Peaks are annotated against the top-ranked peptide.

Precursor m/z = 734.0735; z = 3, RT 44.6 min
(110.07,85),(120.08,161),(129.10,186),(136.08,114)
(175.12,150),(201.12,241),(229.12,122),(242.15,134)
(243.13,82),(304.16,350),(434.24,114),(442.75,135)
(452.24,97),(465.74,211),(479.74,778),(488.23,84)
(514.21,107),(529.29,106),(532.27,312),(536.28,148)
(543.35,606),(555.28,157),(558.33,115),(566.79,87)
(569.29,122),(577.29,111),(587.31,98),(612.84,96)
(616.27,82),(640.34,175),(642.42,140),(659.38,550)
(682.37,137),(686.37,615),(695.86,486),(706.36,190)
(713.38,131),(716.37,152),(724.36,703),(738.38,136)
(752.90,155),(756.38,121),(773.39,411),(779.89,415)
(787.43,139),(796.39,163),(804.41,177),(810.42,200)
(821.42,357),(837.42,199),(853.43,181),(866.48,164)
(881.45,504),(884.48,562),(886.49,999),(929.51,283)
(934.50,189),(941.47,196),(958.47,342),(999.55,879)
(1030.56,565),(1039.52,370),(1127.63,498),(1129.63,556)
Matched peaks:
- y(5), 543.35
- y(6) +V, 642.42
- y(9) +ATD, 929.51
- y(10) +T, 1030.56
- y(11) +V, 1129.63
- b(5), 577.29
- b(6) +F, 724.36
- b(7) +P, 821.42
- b(8) +H, 958.47
- b(8)²⁺, 479.74
- b(9)²⁺ +L, 536.28
- b(14)²⁺, 779.89
- y(1)-H2O, 129.10
- b(6)-H2O, 706.36
- b(13)-H2O²⁺, 713.38
- Imm-H, 110.07
- Imm-F, 120.08
Best match: KFSDVFPHLVTATDVPSLVK (90%)
Elemental formula: C103H162N24O29 | Calculated monoisotopic mass: 2199.1940 Da | Cleavages seen: 9 of 19 | Protein match: Probable N-acetyl-gamma-glutamyl-phosphate reductase, chloroplastic (PPAR00522_LOCUS6612, A0A7S0URU5) | Location: 73-92 | Observed mass: 2199.199 Da

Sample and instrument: Species: Polytomella sp. SAG 198.80. Sample details: strain: SAG 198.80; material: cells; medium: HBP medium with butyrate (1 gC/L); time: exponential growth phase. The enzyme used for digestion was trypsin. Which instrument? Q Exactive HF.